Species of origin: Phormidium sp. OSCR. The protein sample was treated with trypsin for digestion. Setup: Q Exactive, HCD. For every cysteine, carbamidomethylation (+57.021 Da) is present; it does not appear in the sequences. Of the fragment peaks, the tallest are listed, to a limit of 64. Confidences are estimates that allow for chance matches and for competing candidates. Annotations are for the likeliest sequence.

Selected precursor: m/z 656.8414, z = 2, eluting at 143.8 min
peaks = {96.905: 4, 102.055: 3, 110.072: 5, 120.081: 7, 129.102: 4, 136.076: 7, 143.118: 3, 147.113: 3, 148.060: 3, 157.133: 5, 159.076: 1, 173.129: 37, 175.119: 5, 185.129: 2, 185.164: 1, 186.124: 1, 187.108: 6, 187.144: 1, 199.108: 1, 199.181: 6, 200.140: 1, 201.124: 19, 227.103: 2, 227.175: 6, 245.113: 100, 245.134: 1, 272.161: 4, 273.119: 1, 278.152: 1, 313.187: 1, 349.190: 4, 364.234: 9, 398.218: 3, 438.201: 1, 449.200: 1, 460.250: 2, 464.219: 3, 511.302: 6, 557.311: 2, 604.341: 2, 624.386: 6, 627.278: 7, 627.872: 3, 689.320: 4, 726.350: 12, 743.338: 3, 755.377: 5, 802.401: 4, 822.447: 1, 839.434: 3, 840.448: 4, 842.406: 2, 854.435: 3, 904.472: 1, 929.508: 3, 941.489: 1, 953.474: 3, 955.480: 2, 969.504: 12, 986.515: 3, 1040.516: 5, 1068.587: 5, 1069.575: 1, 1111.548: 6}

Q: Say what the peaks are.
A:
102.055 immonium E
110.072 immonium H
120.081 immonium F
148.060 y1
173.129 internal IS-CO
199.181 a2
201.124 internal IS
227.103 y2-H2O
227.175 b2
245.113 y2
364.234 b3
398.218 internal LHF
511.302 b4
624.386 b5
822.447 b7-H2O
969.504 b8

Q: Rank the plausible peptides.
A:
1. ILHFISEEVPE 99%

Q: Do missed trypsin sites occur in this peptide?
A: No.

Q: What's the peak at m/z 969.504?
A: mz=969.504; ion=b8; description=the first 8 residues (ILHFISEE), charge 1+